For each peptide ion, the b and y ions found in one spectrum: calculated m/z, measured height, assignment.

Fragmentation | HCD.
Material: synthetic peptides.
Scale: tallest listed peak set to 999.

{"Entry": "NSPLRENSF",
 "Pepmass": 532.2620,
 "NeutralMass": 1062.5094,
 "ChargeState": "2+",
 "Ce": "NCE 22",
 "peak_mz": [166.086,202.082,253.118,299.135,349.185,406.206,431.725,449.723,475.241,568.320,652.305,697.363,765.389,811.406,862.442,898.438,949.474],
 "RelativeIntensity": [90,360,90,10,20,10,999,100,120,20,40,40,30,80,809,80,20],
 "label": ["y(1)","b(2)","y(2)","b(3)","b(6)(2+)","b(7)(2+)","y(7)(2+)","b(8)(2+)","y(8)(2+)","b(5)","y(5)","b(6)","y(6)","b(7)","y(7)","b(8)","y(8)"]}

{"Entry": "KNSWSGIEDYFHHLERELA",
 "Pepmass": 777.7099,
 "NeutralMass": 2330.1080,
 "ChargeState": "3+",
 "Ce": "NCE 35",
 "peak_mz": [203.139,243.145,330.177,434.238,488.283,502.767,516.257,576.301,603.289,617.325,657.833,660.310,715.347,730.409,773.394,779.868,836.410,864.921,867.468,902.437,908.437,1001.476,1004.527,1017.464,1044.992,1151.596,1180.527,1314.659,1327.595],
 "RelativeIntensity": [77,365,173,461,346,384,58,77,58,403,192,58,77,768,58,96,38,173,999,38,211,134,327,134,77,134,19,38,19],
 "label": ["y(2)","b(2)","b(3)","y(7)(2+)","y(4)","y(8)(2+)","b(4)","y(9)(2+)","b(5)","y(5)","y(10)(2+)","b(6)","y(11)(2+)","y(6)","b(7)","y(12)(2+)","y(13)(2+)","y(14)(2+)","y(7)","b(8)","y(15)(2+)","y(16)(2+)","y(8)","b(9)","y(17)(2+)","y(9)","b(10)","y(10)","b(11)"]}

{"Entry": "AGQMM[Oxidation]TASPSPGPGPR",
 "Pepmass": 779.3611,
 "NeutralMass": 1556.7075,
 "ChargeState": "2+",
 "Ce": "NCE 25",
 "peak_mz": [129.066,257.124,272.172,388.165,426.246,535.200,580.320,585.782,636.248,651.302,667.352,707.285,715.332,743.842,764.405,794.317,851.437,922.474,978.402,1023.522,1132.476,1170.557,1301.598],
 "RelativeIntensity": [10,180,30,90,70,170,370,30,120,170,50,230,60,40,999,290,719,330,150,360,30,220,80],
 "label": ["b(2)","b(3)","y(2)","b(4)","y(4)","b(5)","y(6)","y(12)(2+)","b(6)","y(13)(2+)","y(7)","b(7)","y(14)(2+)","y(15)(2+)","y(8)","b(8)","y(9)","y(10)","b(10)","y(11)","b(12)","y(12)","y(13)"]}

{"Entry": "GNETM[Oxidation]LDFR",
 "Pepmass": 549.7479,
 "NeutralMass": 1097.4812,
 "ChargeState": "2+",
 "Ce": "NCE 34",
 "peak_mz": [172.072,175.119,301.114,322.187,349.171,399.694,437.214,550.298,697.334,798.381,927.424],
 "RelativeIntensity": [300,110,60,999,20,20,240,300,230,250,110],
 "label": ["b(2)","y(1)","b(3)","y(2)","y(5)(2+)","y(6)(2+)","y(3)","y(4)","y(5)","y(6)","y(7)"]}

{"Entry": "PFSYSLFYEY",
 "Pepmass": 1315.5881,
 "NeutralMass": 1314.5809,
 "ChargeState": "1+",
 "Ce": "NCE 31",
 "peak_mz": [245.128,332.160,495.224,582.256,695.340,842.408],
 "RelativeIntensity": [689,999,390,320,310,140],
 "label": ["b(2)","b(3)","b(4)","b(5)","b(6)","b(7)"]}

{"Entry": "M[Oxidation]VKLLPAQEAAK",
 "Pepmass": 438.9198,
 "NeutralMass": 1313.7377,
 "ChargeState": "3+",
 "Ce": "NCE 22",
 "peak_mz": [147.113,218.150,247.111,273.648,289.187,301.191,349.717,357.693,375.206,385.236,414.235,418.230,449.265,488.290,513.786,534.824,546.288,584.358,601.374,617.325,714.378,769.464],
 "RelativeIntensity": [40,20,30,20,40,50,100,999,30,60,10,120,30,230,20,30,230,20,430,220,410,50],
 "label": ["y(1)","y(2)","b(2)","y(5)(2+)","y(3)","b(5)(2+)","b(6)(2+)","y(7)(2+)","b(3)","b(7)(2+)","y(8)(2+)","y(4)","b(8)(2+)","b(4)","b(9)(2+)","y(10)(2+)","y(5)","y(11)(2+)","b(5)","y(6)","y(7)","b(7)"]}

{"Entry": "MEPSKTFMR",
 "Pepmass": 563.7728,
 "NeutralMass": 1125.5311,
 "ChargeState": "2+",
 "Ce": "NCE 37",
 "peak_mz": [175.119,261.090,306.159,341.689,385.205,433.731,453.228,554.276,682.370,769.403,866.455,995.498],
 "RelativeIntensity": [400,170,50,70,90,579,150,480,280,649,999,60],
 "label": ["y(1)","b(2)","y(2)","y(5)(2+)","y(6)(2+)","y(7)(2+)","y(3)","y(4)","y(5)","y(6)","y(7)","y(8)"]}

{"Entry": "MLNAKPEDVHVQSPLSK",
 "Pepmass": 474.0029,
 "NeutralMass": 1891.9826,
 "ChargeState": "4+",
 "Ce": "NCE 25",
 "peak_mz": [147.113,234.145,245.132,299.171,359.175,379.724,444.282,445.902,448.253,488.600,497.788,512.279,531.314,550.293,555.301,568.282,587.988,619.822,659.372,668.349,725.361,732.396,758.441,767.915],
 "RelativeIntensity": [30,30,110,20,10,20,20,50,40,40,350,30,30,999,10,10,859,20,50,330,10,40,70,20],
 "label": ["y(1)","y(2)","b(2)","y(8)(3+)","b(3)","y(7)(2+)","y(4)","y(12)(3+)","y(8)(2+)","y(13)(3+)","y(9)(2+)","y(14)(3+)","y(5)","y(15)(3+)","y(10)(2+)","b(10)(2+)","y(16)(3+)","y(11)(2+)","y(6)","y(12)(2+)","b(13)(2+)","y(13)(2+)","y(7)","y(14)(2+)"]}

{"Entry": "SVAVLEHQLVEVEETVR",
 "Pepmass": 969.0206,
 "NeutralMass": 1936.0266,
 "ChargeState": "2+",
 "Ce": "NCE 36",
 "peak_mz": [175.119,187.108,258.145,274.187,357.213,375.235,470.297,504.278,599.340,603.330,633.320,669.854,732.389,736.399,790.918,840.452,861.431,864.457,875.970,960.500,977.541,1073.584,1076.610,1201.642,1205.652,1338.701,1433.763,1467.744,1562.806,1580.828,1679.896,1750.933],
 "RelativeIntensity": [240,509,999,40,320,170,40,200,30,20,100,100,240,90,20,20,260,100,20,370,60,539,30,420,30,400,10,230,20,180,10,20],
 "label": ["y(1)","b(2)","b(3)","y(2)","b(4)","y(3)","b(5)","y(4)","b(6)","b(11)(2+)","y(5)","y(11)(2+)","y(6)","b(7)","y(13)(2+)","y(14)(2+)","y(7)","b(8)","y(15)(2+)","y(8)","b(9)","y(9)","b(10)","y(10)","b(11)","y(11)","b(13)","y(12)","b(14)","y(13)","y(14)","y(15)"]}

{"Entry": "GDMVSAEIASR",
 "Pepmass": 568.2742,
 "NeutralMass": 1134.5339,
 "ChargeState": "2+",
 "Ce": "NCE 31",
 "peak_mz": [173.056,175.119,262.151,304.096,333.188,403.165,446.272,575.315,646.352,733.384,832.452,963.493],
 "RelativeIntensity": [20,30,40,270,80,40,90,130,200,999,210,20],
 "label": ["b(2)","y(1)","y(2)","b(3)","y(3)","b(4)","y(4)","y(5)","y(6)","y(7)","y(8)","y(9)"]}

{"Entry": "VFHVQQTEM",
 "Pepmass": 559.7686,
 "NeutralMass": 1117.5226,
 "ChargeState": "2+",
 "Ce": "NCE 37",
 "peak_mz": [150.058,247.144,279.101,306.169,380.149,384.203,420.722,483.271,485.243,611.330,739.389,840.436,969.479],
 "RelativeIntensity": [569,20,20,40,10,999,20,330,10,270,150,50,20],
 "label": ["y(1)","b(2)","y(2)","b(5)(2+)","y(3)","b(3)","b(7)(2+)","b(4)","b(8)(2+)","b(5)","b(6)","b(7)","b(8)"]}

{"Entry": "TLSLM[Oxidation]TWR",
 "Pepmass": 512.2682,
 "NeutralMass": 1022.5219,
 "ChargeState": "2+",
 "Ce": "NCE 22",
 "peak_mz": [175.119,215.139,302.171,361.198,405.202,461.744,462.246,609.281,722.365,809.397],
 "RelativeIntensity": [10,410,60,20,140,60,60,110,80,999],
 "label": ["y(1)","b(2)","b(3)","y(2)","y(6)(2+)","y(7)(2+)","y(3)","y(4)","y(5)","y(6)"]}